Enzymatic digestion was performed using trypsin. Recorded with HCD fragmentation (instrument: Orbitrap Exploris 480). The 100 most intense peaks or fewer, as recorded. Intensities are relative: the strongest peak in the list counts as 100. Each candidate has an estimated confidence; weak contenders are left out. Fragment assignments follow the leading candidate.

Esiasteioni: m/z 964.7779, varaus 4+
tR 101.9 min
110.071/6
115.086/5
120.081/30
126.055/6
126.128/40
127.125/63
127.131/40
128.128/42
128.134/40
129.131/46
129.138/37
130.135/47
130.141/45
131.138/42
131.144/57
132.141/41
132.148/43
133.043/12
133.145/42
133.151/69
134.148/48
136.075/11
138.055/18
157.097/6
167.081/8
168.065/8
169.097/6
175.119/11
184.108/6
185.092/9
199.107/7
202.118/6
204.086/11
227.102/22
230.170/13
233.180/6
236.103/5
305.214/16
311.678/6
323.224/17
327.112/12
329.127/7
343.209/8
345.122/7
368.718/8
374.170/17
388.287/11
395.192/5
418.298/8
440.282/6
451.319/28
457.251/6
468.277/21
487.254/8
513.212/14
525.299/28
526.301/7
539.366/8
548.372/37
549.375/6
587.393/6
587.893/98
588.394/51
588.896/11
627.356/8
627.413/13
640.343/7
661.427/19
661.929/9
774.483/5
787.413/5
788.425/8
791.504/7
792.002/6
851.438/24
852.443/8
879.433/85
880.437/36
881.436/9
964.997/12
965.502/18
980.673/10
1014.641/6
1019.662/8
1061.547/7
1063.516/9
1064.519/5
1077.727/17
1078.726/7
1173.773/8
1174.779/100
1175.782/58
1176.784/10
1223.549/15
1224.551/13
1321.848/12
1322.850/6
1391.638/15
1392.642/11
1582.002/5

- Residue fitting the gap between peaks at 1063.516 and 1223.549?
  The gap amounts to 160.033; the matching residue is cysteine (C) with carbamidomethylation at residue mass 160.031.

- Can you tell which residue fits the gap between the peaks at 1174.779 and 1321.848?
  Between the peaks lies a gap of 147.069, matching phenylalanine (F), for which the residue mass is 147.068.

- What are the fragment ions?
  451.319: y1
548.372: y2
980.673: y3
1077.727: y4
539.366: y4++
1174.779: y5
587.893: y5++
1321.848: y6
661.427: y6++
1582.002: y8
791.504: y8++
468.277: b1
525.299: b2
879.433: b5
1063.516: b7
1223.549: b8
1391.638: b10
440.282: a1
851.438: a5
157.097: internal PS-CO
167.081: internal PS-H2O
169.097: internal PA
185.092: internal PS
199.107: internal PE-CO
227.102: internal PE
327.112: internal C[Carbamidomethyl]PS-H2O
329.127: internal C[Carbamidomethyl]PA
345.122: internal C[Carbamidomethyl]PS
374.170: internal PEF
395.192: internal PAPE
487.254: internal PEFL
513.212: internal PSC[Carbamidomethyl]PA
627.413: internal PPK[TMTpro]
774.483: internal FPPK[TMTpro]
120.081: F immonium
133.043: C(cam) immonium
136.075: Y immonium
305.214: tag ion
126.128: tag reporter
127.125: tag reporter
127.131: tag reporter
128.128: tag reporter
128.134: tag reporter
129.131: tag reporter
129.138: tag reporter
130.135: tag reporter
130.141: tag reporter
131.138: tag reporter
131.144: tag reporter
132.141: tag reporter
132.148: tag reporter
133.145: tag reporter
133.151: tag reporter
134.148: tag reporter
526.301: b2 13C
549.375: y2 13C
588.394: y5++ 13C
588.896: y5++ 13C2
661.929: y6++ 13C
792.002: y8++ 13C
852.443: a5 13C
880.437: b5 13C
881.436: b5 13C2
1064.519: b7 13C
1078.726: y4 13C
1175.782: y5 13C
1176.784: y5 13C2
1224.551: b8 13C
1322.850: y6 13C
1392.642: b10 13C

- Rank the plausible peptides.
  [TMTpro]-YGPPC[Carbamidomethyl]PSC[Carbamidomethyl]PAPEFLGGPSVFLFPPK[TMTpro]PK[TMTpro]
Match probability: 0.99

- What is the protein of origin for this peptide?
  Immunoglobulin heavy constant gamma 4 (IGHG4, P01861), residues 102 to 128.

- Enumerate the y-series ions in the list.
  y1, y2, y3, y4, y5, y6 and y8.

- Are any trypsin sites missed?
  None present.